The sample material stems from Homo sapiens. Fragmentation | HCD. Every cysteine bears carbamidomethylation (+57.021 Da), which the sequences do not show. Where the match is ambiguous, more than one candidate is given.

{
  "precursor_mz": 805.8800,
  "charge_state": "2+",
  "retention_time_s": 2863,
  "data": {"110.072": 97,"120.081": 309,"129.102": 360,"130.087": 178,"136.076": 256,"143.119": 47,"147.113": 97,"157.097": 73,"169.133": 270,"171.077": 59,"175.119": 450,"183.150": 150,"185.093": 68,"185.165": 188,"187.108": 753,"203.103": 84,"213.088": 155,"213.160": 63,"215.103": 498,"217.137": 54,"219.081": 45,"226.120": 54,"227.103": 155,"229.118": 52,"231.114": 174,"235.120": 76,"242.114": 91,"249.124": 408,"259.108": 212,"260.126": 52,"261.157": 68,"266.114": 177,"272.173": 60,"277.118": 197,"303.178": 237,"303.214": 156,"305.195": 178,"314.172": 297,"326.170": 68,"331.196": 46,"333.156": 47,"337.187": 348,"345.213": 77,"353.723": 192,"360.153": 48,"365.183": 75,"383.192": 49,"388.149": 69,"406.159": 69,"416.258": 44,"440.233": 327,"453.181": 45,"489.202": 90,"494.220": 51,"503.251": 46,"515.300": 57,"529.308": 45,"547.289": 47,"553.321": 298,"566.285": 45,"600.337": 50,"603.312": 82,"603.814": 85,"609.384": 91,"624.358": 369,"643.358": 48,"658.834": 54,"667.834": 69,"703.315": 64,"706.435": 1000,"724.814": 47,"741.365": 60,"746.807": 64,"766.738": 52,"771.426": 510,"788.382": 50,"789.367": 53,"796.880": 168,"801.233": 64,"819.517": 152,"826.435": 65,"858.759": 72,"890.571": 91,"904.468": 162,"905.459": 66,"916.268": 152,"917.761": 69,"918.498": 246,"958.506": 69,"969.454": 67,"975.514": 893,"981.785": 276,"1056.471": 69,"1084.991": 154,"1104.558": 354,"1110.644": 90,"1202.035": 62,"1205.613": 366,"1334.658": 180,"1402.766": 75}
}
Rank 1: EFETEGFFALHQR (99%)
Monoisotopic mass: 1609.7525 Da
Assigned peaks: 175.119 -> y1, 303.178 -> y2, 440.233 -> y3, 553.321 -> y4, 624.358 -> y5, 771.426 -> y6, 918.498 -> y7, 975.514 -> y8, 1104.558 -> y9, 1205.613 -> y10, 603.312 -> y10^2, 1334.658 -> y11, 667.834 -> y11^2, 741.365 -> y12^2, 277.118 -> b2, 406.159 -> b3, 259.108 -> b2-H2O, 388.149 -> b3-H2O, 489.202 -> b4-H2O, 249.124 -> a2, 796.880 -> p-H2O^2, 110.072 -> immonium H, 120.081 -> immonium F, 603.814 -> y10^2+i